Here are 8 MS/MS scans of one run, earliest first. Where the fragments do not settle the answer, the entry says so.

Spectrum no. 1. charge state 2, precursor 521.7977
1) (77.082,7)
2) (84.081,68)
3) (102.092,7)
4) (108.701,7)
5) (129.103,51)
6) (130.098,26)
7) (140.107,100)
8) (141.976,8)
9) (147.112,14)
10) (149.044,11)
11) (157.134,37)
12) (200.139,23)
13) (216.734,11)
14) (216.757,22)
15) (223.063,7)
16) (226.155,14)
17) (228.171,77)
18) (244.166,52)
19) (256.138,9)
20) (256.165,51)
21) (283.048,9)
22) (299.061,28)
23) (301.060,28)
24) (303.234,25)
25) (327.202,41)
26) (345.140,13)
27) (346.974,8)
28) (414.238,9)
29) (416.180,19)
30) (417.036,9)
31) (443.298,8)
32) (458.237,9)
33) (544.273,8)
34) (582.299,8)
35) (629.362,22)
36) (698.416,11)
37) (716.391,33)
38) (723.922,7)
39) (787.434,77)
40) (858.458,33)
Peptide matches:
1) K(prop)AASGEAKPK (0.90)
Formula: C45H79N13O15 | Observed mass: 1041.581 Da
Peak assignments:
84.081	Imm-K-NH3
129.103	y1-H2O
147.112	y1
157.134	a1
200.139	int(AK)
226.155	y2-H2O
228.171	a2
244.166	y2
256.165	b2
327.202	b3
345.140	int(ASGE)
414.238	b4
443.298	y4
629.362	y6
716.391	y7
787.434	y8
858.458	y9

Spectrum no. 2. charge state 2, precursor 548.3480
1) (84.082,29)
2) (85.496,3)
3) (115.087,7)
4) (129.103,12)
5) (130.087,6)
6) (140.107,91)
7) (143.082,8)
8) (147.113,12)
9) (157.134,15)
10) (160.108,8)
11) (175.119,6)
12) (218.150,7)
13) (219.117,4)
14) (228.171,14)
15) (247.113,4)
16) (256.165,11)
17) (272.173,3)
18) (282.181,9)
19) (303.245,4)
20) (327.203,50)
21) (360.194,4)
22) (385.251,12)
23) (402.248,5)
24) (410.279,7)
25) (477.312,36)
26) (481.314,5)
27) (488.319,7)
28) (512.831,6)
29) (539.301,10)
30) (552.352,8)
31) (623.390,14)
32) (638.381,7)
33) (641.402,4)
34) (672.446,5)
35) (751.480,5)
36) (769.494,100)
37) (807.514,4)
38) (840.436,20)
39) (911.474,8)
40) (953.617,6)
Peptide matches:
1) AAK(prop)PK(prop)KAAAK (0.80)
2) AAK(prop)PKK(prop)AAAK (0.10)
These differ only in where the modification sits.
Observed mass: 1094.681 Da
Peak assignments for the first candidate:
84.082	Imm-K-NH3
115.087	a2
129.103	y1-H2O
130.087	y1-NH3
143.082	b2
147.113	y1
218.150	y2
228.171	int(AK(prop)-CO)
256.165	int(AK(prop))
282.181	int(K(prop)P)
327.203	b3
385.251	y7 2+
410.279	int(PK(prop)K)
477.312	y8 2+
481.314	int(PK(prop)KA)
488.319	y5
512.831	y9 2+
552.352	int(PK(prop)KAA)
623.390	int(PK(prop)KAAA)
672.446	y6
769.494	y7
807.514	b7
953.617	y8

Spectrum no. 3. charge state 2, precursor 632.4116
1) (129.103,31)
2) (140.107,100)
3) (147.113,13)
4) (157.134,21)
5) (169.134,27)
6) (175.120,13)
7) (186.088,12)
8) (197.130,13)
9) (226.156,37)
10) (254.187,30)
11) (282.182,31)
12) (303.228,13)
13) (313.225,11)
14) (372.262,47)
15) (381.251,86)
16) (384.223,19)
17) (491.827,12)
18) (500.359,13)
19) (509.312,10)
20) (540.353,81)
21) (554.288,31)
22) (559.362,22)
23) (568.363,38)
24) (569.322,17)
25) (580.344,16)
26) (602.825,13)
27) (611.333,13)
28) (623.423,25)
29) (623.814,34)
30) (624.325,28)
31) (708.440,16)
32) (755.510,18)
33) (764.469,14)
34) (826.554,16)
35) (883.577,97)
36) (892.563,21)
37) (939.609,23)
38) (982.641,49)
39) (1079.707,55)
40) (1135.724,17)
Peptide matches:
1) K(prop)PVGAAK(prop)KPKK (0.55)
2) (prop)-KPVGAAK(prop)KPKK (0.30)
These differ only in where the modification sits.
Observed mass: 1262.809 Da
Peak assignments for the first candidate:
129.103	y1-H2O
147.113	y1
157.134	a1
169.134	int(PV-CO)
197.130	int(PV)
226.156	int(KP)
254.187	a2
282.182	b2
313.225	int(K(prop)K)
372.262	y3
381.251	b3
384.223	int(GAAK(prop))
491.827	y9 2+
500.359	y4
509.312	b5
540.353	y10 2+
559.362	b10 2+
580.344	b6
755.510	y6
764.469	b7
826.554	y7
883.577	y8
892.563	b8
982.641	y9
1079.707	y10

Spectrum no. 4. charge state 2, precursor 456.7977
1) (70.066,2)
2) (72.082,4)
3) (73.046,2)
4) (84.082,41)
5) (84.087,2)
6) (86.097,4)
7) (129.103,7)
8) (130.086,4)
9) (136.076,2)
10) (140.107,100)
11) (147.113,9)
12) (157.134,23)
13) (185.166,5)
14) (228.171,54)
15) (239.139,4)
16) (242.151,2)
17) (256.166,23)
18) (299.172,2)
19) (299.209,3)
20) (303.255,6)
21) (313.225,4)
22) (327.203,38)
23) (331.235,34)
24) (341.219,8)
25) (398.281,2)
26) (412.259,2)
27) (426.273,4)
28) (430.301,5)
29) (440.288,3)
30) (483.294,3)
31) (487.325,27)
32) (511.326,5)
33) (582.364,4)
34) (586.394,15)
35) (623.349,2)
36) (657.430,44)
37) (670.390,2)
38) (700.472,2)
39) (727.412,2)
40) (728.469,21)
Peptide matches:
1) K(prop)AAVGVK(prop)K (0.70)
2) (prop)-KAAVGVK(prop)K (0.20)
These differ only in where the modification sits.
Observed mass: 911.581 Da
Peak assignments for the first candidate:
72.082	Imm-V
84.082	Imm-K-NH3
129.103	y1-H2O
130.086	y1-NH3
147.113	y1
157.134	a1
228.171	a2
239.139	b2-NH3
242.151	b5 2+
256.166	b2
299.172	int(AAVG)
299.209	a3
313.225	y2-H2O
327.203	b3
331.235	y2
341.219	int(GVK(prop))
426.273	b4
430.301	y3
440.288	int(VGVK(prop))
483.294	b5
487.325	y4
582.364	b6
586.394	y5
657.430	y6
728.469	y7

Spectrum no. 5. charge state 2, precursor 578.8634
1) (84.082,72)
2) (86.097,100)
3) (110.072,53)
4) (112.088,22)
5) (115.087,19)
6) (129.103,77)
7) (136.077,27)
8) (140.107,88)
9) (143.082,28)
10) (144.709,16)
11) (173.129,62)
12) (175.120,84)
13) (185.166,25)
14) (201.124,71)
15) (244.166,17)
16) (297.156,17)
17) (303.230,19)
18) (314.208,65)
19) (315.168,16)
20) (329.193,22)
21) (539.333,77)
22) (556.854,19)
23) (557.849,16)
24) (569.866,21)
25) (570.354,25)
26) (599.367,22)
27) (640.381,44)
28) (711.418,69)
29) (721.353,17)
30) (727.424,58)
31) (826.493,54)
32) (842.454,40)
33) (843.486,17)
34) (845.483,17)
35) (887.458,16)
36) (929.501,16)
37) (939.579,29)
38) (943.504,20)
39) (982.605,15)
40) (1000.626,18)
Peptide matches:
1) SLLVQTK(prop)RR (0.75)
Observed mass: 1155.712 Da
Peak assignments:
86.097	Imm-L/I
112.088	Imm-R-NH3
173.129	a2
175.120	y1
201.124	b2
314.208	b3
570.354	precursor-NH3 2+
599.367	y4-NH3
727.424	y5-NH3
939.579	y7-NH3
982.605	b8

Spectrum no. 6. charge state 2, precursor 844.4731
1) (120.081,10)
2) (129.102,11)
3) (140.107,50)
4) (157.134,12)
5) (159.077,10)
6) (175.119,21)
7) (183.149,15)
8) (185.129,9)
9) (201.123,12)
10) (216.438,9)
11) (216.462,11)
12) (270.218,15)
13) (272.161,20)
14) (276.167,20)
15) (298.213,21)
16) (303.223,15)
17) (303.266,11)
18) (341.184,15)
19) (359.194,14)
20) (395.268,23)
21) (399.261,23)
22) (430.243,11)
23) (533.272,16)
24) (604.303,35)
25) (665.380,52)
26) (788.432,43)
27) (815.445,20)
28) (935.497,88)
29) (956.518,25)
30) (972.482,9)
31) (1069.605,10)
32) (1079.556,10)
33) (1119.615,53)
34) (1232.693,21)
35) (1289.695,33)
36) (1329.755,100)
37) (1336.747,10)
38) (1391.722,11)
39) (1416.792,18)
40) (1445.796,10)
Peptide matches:
1) TGLSPLK(prop)FK(prop)AQETR (0.90)
Formula: C76H126N20O23 | Observed mass: 1686.932 Da
Peak assignments:
120.081	Imm-F
159.077	b2
175.119	y1
201.123	int(LS)
270.218	int(LK(prop)-CO)
272.161	b3
276.167	y2
298.213	int(LK(prop))
341.184	b4-H2O
359.194	b4
395.268	int(PLK(prop))
533.272	y4
604.303	y5
665.380	y10 2+
788.432	y6
935.497	y7
1119.615	y8
1232.693	y9
1329.755	y10
1416.792	y11

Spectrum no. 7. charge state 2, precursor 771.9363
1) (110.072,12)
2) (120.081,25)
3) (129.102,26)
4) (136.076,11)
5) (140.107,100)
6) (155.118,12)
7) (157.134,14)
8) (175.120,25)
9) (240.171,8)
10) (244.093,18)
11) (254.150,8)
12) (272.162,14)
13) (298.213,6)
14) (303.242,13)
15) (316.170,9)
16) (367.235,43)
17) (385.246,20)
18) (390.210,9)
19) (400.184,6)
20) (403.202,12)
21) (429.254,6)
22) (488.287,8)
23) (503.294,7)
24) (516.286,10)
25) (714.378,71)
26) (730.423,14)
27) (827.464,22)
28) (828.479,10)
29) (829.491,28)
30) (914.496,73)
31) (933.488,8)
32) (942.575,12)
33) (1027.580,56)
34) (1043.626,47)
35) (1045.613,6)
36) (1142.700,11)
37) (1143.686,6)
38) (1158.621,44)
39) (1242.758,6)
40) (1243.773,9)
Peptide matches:
1) LSK(prop)MLSLPEELAR (0.90)
Formula: C68H119N17O21S | Observed mass: 1541.858 Da
Peak assignments:
175.120	y1
254.150	int(SK(prop)-H2O)
272.162	int(SK(prop))
316.170	int(K(prop)M)
367.235	b3-H2O
385.246	b3
403.202	int(SK(prop)M)
429.254	int(K(prop)ML)
488.287	y4
516.286	b4
714.378	y6
827.464	y7
829.491	b7
914.496	y8
1027.580	y9
1158.621	y10

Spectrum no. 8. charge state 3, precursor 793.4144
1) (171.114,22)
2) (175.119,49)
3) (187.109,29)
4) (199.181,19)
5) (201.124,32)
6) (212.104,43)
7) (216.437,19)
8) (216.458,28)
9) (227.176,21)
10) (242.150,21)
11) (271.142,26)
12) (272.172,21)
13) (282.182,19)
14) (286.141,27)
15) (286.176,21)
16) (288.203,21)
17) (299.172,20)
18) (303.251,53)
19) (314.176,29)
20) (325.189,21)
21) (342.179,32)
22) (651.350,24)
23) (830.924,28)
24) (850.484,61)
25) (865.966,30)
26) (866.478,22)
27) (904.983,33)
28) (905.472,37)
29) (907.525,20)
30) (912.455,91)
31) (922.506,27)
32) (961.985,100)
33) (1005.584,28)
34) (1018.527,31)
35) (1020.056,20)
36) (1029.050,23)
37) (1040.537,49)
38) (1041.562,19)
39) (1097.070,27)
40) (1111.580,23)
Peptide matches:
1) GVNAIVYMIDAADREK(prop)IEASR via the M+1 peak (0.40)
Observed mass: 2377.221 Da (M+1 peak)
Peak assignments:
175.119	y1
271.142	b3
299.172	int(NAI)
342.179	b4
651.350	y11 2+
830.924	y14 2+
912.455	y15 2+
961.985	y16 2+
1018.527	y17 2+

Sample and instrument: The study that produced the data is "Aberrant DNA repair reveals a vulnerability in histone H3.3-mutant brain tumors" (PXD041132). Derived from Homo sapiens. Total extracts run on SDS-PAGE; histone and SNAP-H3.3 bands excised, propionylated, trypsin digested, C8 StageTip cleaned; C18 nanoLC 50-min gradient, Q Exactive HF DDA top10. The sample: strain: U2OS; material: cells (histone gel bands from total extract). Proteins were cut into peptides with trypsin. Acquired on Q Exactive HF with HCD.